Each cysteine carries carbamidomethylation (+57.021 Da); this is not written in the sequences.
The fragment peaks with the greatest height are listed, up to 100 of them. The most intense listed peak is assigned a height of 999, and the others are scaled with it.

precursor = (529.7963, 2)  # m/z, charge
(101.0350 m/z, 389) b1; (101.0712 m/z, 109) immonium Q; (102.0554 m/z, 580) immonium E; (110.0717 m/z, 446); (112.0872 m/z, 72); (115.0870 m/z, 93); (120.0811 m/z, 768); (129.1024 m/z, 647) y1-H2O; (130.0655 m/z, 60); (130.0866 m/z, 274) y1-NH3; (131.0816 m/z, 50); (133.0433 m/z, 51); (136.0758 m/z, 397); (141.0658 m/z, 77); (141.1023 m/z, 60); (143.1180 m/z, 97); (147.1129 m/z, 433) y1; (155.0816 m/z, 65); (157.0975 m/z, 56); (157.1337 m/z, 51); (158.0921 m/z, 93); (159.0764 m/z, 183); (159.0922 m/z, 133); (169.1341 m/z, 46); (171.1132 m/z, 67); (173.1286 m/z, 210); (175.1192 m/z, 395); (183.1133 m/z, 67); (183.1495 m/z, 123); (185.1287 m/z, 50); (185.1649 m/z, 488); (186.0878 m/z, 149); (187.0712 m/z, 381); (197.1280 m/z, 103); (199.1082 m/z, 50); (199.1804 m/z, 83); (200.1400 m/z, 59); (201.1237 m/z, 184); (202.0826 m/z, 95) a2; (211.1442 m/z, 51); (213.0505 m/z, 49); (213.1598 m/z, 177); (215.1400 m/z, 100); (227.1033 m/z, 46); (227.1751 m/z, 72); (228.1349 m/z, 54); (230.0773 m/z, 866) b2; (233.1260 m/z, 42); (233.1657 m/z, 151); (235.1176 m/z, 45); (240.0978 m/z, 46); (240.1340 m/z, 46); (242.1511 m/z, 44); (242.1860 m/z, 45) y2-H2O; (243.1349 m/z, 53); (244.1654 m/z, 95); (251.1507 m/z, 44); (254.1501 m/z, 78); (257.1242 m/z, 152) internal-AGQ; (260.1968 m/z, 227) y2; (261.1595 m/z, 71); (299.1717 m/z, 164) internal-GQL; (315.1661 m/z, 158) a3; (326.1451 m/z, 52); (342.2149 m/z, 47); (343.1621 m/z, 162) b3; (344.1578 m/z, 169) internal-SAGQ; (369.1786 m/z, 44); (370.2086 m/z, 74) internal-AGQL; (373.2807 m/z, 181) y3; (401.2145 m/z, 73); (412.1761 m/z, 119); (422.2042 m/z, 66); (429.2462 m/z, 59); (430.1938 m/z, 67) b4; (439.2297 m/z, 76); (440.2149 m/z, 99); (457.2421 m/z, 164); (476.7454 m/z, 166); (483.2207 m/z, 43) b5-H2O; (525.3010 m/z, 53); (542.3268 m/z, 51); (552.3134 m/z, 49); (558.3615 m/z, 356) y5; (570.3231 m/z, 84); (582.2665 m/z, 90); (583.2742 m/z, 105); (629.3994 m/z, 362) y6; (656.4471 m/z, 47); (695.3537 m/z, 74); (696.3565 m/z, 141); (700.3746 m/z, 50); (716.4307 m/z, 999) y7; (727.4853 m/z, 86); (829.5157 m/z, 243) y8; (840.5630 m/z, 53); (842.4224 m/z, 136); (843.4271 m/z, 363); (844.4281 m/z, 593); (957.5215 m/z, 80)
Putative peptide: [Carbamyl]-GELSAGQLLK - 99%
Modified residues: carbamylation on the N-terminus | Elemental formula: C45H79N13O16 | Calculated monoisotopic mass: 1057.5768 Da | Mass error: +1.2 ppm | Bonds covered: 8 of 9 | Protein: Acetyl-coenzyme A thioesterase (ACOT12, Q8WYK0) | Location: 24-33 | Taxon: Homo sapiens | Precursor neutral mass: 1057.578 Da

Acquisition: Species sampled: Homo sapiens. Sample details: material: liver tissue; method: LC-MS/MS, Q Exactive HF. Proteolytic enzyme: trypsin. Note that fragmentation was by HCD.